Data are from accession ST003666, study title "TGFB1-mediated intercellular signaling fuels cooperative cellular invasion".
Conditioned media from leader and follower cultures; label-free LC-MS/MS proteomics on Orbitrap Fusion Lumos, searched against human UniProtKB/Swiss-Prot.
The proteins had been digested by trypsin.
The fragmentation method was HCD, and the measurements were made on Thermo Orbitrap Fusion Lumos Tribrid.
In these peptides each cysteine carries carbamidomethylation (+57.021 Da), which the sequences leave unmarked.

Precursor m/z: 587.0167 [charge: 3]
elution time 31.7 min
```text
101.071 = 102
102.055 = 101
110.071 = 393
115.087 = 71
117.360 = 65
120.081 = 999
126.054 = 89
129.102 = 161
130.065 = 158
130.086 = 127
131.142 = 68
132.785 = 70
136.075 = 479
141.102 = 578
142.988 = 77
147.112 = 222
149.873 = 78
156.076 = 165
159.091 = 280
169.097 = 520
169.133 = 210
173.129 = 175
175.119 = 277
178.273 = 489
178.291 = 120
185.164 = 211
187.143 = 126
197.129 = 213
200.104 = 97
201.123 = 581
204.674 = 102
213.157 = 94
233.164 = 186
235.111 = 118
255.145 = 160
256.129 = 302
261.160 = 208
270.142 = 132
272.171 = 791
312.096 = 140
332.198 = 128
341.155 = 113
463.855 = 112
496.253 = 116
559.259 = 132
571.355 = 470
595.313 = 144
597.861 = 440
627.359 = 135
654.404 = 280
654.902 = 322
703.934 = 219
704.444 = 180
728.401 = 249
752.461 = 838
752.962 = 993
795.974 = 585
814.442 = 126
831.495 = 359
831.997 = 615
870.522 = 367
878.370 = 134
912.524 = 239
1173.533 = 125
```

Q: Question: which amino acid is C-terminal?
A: Arginine, R.

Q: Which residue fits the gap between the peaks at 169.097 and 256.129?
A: A residue mass of 87.032, that of serine (S), matches the observed gap of 87.032.

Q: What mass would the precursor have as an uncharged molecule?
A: The m/z less the proton mass (1.00728), all multiplied by 3, is 1758.028 Da.

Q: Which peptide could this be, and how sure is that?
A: PASPVLPARPPPPPLPR [0.99]

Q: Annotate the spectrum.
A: {"y14^2+ isotope": 752.962, "y14^2+": 752.461, "y2": 272.171, "y16^2+ isotope": 831.997, "y15^2+": 795.974, "a2": 141.102, "b2": 169.097, "y11^2+": 597.861, "y8": 870.522, "y16^2+": 831.495, "y12^2+ isotope": 654.902, "b3": 256.129, "y12^2+": 654.404, "y1": 175.119, "y13^2+": 703.934, "y2-17": 255.145}

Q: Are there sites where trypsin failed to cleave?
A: No site was missed.

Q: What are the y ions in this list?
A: y1, y2, y8, y11, y12, y13, y14, y15 and y16.

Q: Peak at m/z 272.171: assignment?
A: m/z: 272.171 | Ion: y2 | Description: the last 2 residues (PR), charge 1+

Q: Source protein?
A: Latent-transforming growth factor beta-binding protein 4 (LTBP4, Q8N2S1), residues 1150 to 1166.